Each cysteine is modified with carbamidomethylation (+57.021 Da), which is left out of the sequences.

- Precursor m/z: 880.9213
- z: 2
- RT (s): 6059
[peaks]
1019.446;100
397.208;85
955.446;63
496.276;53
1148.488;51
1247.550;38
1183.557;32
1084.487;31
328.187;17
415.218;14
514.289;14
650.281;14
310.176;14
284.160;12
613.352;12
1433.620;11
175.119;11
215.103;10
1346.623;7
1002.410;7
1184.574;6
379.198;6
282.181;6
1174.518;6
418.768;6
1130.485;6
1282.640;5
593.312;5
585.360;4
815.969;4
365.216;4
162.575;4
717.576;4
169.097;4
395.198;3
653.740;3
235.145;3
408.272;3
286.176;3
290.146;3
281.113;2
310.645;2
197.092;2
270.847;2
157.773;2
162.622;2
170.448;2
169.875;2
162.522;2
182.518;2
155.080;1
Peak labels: y1 (175.119); b2-H2O (197.092); b2 (215.103); internal SVV (286.176); y2 (290.146); b3-H2O (310.176); b3 (328.187); b4-H2O (397.208); b4 (415.218); b5-H2O (496.276); b5 (514.289); a6 (585.360); b6 (613.352); y8-CH4SO (955.446); y8-NH3 (1002.410); y8 (1019.446); y9-CH4SO (1084.487); y9-H2O (1130.485); y9 (1148.488); y10-CH4SO (1183.557); y10 (1247.550); y11 (1346.623)
Interpretation: (ac)-ATLSVVEPQEM(ox)EVDR (confident, 99%)
Modifications: acetylation on the N-terminus and oxidation on M11
Precursor mass error: -1.0 ppm
Share of listed intensity explained: 82%
Backbone bonds with an ion: 8 of 14
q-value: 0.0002
Protein: Protein phosphatase 1 regulatory subunit 7 (LOC113115463, A0A6P6R0A6)
Order not fixed by the main ion series: A1-T2, P8-V13

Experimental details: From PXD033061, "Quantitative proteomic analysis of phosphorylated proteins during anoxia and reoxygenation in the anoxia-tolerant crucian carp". Organism: Carassius carassius. The enzyme used for digestion was trypsin. Instrument used: Q Exactive.